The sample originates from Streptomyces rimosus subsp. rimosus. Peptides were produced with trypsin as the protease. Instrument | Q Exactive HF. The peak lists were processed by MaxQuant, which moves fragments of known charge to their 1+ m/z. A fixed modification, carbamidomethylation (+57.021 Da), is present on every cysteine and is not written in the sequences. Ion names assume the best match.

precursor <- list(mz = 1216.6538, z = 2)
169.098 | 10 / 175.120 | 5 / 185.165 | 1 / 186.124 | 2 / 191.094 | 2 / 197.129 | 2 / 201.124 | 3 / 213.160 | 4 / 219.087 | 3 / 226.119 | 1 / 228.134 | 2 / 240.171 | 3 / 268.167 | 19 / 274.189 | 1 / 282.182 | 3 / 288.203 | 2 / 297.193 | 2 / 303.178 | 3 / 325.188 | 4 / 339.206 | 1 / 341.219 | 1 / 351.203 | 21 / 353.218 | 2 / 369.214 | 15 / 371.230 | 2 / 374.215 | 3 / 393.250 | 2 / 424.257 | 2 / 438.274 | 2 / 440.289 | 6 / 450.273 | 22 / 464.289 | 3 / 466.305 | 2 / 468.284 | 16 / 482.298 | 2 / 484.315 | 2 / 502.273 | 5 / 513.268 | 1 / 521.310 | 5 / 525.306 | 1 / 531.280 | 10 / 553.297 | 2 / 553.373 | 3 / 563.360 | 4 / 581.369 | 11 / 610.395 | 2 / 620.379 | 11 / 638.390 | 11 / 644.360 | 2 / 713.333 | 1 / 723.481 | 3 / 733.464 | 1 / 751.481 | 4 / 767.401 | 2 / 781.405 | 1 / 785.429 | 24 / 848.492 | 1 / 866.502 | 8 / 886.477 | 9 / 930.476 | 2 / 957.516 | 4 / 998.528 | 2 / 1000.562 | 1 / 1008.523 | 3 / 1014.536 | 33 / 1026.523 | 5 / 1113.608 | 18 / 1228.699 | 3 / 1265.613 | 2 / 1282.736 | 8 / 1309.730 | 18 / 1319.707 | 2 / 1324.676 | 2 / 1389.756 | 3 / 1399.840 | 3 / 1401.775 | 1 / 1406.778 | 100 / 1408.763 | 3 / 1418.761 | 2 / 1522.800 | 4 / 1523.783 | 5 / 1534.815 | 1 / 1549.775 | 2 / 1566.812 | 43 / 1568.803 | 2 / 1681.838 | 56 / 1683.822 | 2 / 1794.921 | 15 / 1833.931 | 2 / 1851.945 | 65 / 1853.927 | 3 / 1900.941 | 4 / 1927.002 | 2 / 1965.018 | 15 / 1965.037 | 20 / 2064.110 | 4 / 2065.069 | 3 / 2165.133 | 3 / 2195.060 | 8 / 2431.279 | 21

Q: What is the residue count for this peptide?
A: A total of 25 residues.

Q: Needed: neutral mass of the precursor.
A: 2431.293 Da; that is (m/z − 1.00728) times 2.

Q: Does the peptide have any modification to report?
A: No.

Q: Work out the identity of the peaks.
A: y1 at 175.120, y3 at 303.178, y4 at 374.215, y5 at 502.273, y8 at 785.429, y9 at 886.477, y10 at 957.516, y11 at 1014.536, y12 at 1113.608, y14 at 1309.730, y15 at 1406.778, y16 at 1566.812, y17 at 1681.838, y18 at 1794.921, y19 at 1851.945, y20 at 1965.018, y21 at 2064.110, y22 at 2165.133, b2 at 169.098, b3 at 268.167, b4 at 369.214, b5 at 468.284, b6 at 581.369, b7 at 638.390, b8 at 751.481, b9 at 866.502, b10 at 1026.523, b13 at 1319.707, b14 at 1418.761, y15-NH3 at 1389.756, y16-NH3 at 1549.775, y19-H2O at 1833.931, b4-H2O at 351.203, b5-H2O at 450.273, b6-H2O at 563.360, b7-H2O at 620.379, b8-H2O at 733.464, b9-H2O at 848.492, b10-H2O at 1008.523, a3 at 240.171, a4 at 341.219, a5 at 440.289, a6 at 553.373, a7 at 610.395, a8 at 723.481, internal VL-CO at 185.165, internal PV at 197.129, internal VT at 201.124, internal VL at 213.160, internal VQ at 228.134, internal PVVG at 353.218, internal AVTV at 371.230, internal PPVV at 393.250, internal PVVGA at 424.257, internal PPVVGA at 521.310, internal PVVGAT at 525.306

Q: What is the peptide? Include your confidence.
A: PAVTVLGIDCPPVVGATPSVQAGAR
Probability correct: 0.99

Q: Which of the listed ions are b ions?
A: b2, b3, b4, b5, b6, b7, b8, b9, b10, b13 and b14.